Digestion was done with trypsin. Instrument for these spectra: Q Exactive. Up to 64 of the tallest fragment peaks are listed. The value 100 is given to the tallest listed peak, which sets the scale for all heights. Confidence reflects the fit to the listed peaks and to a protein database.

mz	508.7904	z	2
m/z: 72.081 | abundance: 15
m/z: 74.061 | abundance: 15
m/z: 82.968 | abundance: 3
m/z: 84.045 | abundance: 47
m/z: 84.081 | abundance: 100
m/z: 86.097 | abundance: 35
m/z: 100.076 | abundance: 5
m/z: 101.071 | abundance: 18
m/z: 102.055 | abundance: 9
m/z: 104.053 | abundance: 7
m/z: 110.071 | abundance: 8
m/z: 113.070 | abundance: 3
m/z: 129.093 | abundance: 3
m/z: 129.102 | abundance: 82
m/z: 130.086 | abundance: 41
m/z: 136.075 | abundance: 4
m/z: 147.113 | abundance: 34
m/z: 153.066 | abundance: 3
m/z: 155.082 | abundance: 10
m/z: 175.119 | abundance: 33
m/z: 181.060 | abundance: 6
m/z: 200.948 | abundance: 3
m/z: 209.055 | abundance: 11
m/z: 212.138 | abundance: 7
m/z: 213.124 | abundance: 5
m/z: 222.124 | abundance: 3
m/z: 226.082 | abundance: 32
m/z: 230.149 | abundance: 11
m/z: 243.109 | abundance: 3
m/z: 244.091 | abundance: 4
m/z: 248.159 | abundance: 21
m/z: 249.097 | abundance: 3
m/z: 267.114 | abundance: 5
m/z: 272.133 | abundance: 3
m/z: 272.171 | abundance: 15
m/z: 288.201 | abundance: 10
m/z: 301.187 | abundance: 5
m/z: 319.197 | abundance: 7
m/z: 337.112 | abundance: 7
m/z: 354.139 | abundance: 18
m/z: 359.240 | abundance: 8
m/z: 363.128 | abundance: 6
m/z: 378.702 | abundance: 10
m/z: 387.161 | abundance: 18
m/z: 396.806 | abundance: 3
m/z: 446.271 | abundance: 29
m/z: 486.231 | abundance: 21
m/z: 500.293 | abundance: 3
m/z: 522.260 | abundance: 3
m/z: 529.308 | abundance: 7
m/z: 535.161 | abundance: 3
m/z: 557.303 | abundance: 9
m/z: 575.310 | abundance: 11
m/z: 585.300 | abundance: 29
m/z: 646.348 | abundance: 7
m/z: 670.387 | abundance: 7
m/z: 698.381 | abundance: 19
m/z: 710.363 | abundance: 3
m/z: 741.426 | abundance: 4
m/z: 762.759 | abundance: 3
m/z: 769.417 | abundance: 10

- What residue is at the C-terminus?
  K, lysine.

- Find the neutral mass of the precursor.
  1015.566 Da, i.e. (m/z − 1.00728) × 2.

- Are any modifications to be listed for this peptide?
  None.

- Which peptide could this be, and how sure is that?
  {"RDDVVLATK": "99%"}

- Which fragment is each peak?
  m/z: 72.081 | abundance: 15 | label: immonium V
m/z: 74.061 | abundance: 15 | label: immonium T
m/z: 82.968 | abundance: 3 | label: none
m/z: 84.045 | abundance: 47 | label: none
m/z: 84.081 | abundance: 100 | label: immonium K-NH3
m/z: 86.097 | abundance: 35 | label: immonium L/I
m/z: 100.076 | abundance: 5 | label: none
m/z: 101.071 | abundance: 18 | label: none
m/z: 102.055 | abundance: 9 | label: none
m/z: 104.053 | abundance: 7 | label: none
m/z: 110.071 | abundance: 8 | label: none
m/z: 113.070 | abundance: 3 | label: none
m/z: 129.093 | abundance: 3 | label: none
m/z: 129.102 | abundance: 82 | label: y1-H2O
m/z: 130.086 | abundance: 41 | label: y1-NH3
m/z: 136.075 | abundance: 4 | label: none
m/z: 147.113 | abundance: 34 | label: y1
m/z: 153.066 | abundance: 3 | label: none
m/z: 155.082 | abundance: 10 | label: none
m/z: 175.119 | abundance: 33 | label: none
m/z: 181.060 | abundance: 6 | label: none
m/z: 200.948 | abundance: 3 | label: none
m/z: 209.055 | abundance: 11 | label: none
m/z: 212.138 | abundance: 7 | label: none
m/z: 213.124 | abundance: 5 | label: none
m/z: 222.124 | abundance: 3 | label: none
m/z: 226.082 | abundance: 32 | label: none
m/z: 230.149 | abundance: 11 | label: y2-H2O
m/z: 243.109 | abundance: 3 | label: none
m/z: 244.091 | abundance: 4 | label: none
m/z: 248.159 | abundance: 21 | label: y2
m/z: 249.097 | abundance: 3 | label: none
m/z: 267.114 | abundance: 5 | label: none
m/z: 272.133 | abundance: 3 | label: b2
m/z: 272.171 | abundance: 15 | label: none
m/z: 288.201 | abundance: 10 | label: none
m/z: 301.187 | abundance: 5 | label: y3-H2O
m/z: 319.197 | abundance: 7 | label: y3
m/z: 337.112 | abundance: 7 | label: none
m/z: 354.139 | abundance: 18 | label: none
m/z: 359.240 | abundance: 8 | label: none
m/z: 363.128 | abundance: 6 | label: none
m/z: 378.702 | abundance: 10 | label: none
m/z: 387.161 | abundance: 18 | label: b3
m/z: 396.806 | abundance: 3 | label: none
m/z: 446.271 | abundance: 29 | label: none
m/z: 486.231 | abundance: 21 | label: b4
m/z: 500.293 | abundance: 3 | label: none
m/z: 522.260 | abundance: 3 | label: none
m/z: 529.308 | abundance: 7 | label: none
m/z: 535.161 | abundance: 3 | label: none
m/z: 557.303 | abundance: 9 | label: a5
m/z: 575.310 | abundance: 11 | label: none
m/z: 585.300 | abundance: 29 | label: b5
m/z: 646.348 | abundance: 7 | label: none
m/z: 670.387 | abundance: 7 | label: a6
m/z: 698.381 | abundance: 19 | label: b6
m/z: 710.363 | abundance: 3 | label: none
m/z: 741.426 | abundance: 4 | label: a7
m/z: 762.759 | abundance: 3 | label: none
m/z: 769.417 | abundance: 10 | label: b7

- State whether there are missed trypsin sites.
  The peptide has 1, after R1.

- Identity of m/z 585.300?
  m/z 585.300 = b5; the first 5 residues (RDDVV), charge 1+.

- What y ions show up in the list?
  y1, y2 and y3.

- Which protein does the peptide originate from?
  Aldo/keto reductase family protein (BG04_768, A0A0B6A9Z1), residues 80 to 88.